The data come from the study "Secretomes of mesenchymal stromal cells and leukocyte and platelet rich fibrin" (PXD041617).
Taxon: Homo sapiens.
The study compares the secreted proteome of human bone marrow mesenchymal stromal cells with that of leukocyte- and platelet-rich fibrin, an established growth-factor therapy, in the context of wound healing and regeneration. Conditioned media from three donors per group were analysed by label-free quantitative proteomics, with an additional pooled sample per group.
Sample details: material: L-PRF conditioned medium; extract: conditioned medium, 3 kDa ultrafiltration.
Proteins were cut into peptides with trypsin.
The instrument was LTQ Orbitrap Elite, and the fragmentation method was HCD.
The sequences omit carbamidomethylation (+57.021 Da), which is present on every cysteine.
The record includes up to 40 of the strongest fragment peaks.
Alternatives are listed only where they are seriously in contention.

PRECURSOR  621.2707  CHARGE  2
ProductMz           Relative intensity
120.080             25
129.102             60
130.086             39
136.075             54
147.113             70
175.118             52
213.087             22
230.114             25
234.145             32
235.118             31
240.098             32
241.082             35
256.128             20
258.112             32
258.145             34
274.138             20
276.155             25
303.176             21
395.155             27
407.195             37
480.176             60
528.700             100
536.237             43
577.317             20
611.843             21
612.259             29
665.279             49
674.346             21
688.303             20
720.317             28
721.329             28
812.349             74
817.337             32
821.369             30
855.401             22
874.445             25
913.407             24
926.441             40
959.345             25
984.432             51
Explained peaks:
| m/z | ion |
|---|---|
| 812.349 | y6 |
| 147.113 | y1 |
| 129.102 | y1-H2O |
| 984.432 | y8 |
| 665.279 | y5 |
| 536.237 | y4 |
| 130.086 | y1-NH3 |
| 407.195 | y3 |
| 241.082 | b2-NH3 |
| 258.145 | y2-H2O |
| 817.337 | b7-H2O |
| 240.098 | b2-H2O |
| 612.259 | prec-H2O^2 |
| 120.080 | imm(F) |
| 230.114 | a2 |
| 276.155 | y2 |
Sequences that fit:
1. QEATFEEMEK [99%]
PTMs: none | Chemical formula: C52H80N12O21S | Calculated monoisotopic mass: 1240.5282 Da | Bond coverage: 7 of 9 | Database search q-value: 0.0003 | Protein: Afamin (AFM, P43652) | Taxon: Homo sapiens | Measured neutral mass: 1240.527 Da | Residues whose order the peaks leave open: Q1-E2, A3-T4